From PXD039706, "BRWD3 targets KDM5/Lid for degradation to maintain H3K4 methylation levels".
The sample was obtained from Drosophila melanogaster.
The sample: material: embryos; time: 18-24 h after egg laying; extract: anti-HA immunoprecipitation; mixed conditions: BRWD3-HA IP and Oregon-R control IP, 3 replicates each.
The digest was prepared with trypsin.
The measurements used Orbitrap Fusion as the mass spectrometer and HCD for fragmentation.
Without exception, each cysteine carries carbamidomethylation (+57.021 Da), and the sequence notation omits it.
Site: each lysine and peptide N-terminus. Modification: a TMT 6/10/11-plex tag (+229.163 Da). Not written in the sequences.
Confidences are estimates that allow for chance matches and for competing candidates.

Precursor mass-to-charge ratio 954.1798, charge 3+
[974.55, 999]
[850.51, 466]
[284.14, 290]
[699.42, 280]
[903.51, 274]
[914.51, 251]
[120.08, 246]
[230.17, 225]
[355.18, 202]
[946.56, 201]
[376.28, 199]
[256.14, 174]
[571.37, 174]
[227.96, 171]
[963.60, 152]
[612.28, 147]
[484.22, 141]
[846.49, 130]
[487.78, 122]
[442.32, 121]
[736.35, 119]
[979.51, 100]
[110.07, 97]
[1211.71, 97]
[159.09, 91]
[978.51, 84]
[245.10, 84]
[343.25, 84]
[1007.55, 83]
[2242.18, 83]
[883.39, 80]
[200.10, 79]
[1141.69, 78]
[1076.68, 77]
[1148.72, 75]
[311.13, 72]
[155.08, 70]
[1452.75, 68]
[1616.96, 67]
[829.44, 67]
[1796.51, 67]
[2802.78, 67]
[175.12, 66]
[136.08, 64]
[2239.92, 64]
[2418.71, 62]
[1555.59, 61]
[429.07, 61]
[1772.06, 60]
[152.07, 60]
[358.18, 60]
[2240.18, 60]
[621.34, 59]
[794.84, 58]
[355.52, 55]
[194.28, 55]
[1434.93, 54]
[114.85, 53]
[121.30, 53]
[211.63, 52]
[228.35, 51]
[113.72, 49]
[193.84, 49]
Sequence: LVEQFGAPWAEQAIIPM(ox)ILVM(ox)SR
Est. probability: 90%
Modifications: oxidation on M17 and oxidation on M21
Chemical formula: C128[13C]4H211N30[15N]O35S2
Calculated monoisotopic mass: 2859.5230 Da
Precursor error: -1.9 ppm
Explained intensity: 51%
Neutral mass: 2859.518 Da
Order not shown by the fragments: P8-I15, P16-I18, L19-S22
Annotation: 175.12 is y1 | 621.34 is y5 | 978.51 is y8 | 979.51 is y17++ | 343.25 is b1 | 442.32 is b2 | 571.37 is b3 | 699.42 is b4 | 846.49 is b5 | 903.51 is b6 | 974.55 is b7 | 2240.18 is b18 | 914.51 is y8-CH4SO | 1211.71 is y11-CH4SO | 946.56 is a7 | 355.18 is APW internal | 358.18 is IPM(ox) internal | 484.22 is PWAE internal | 612.28 is PWAEQ internal | 120.08 is Imm-F | 159.09 is Imm-W | 230.17 is intact tag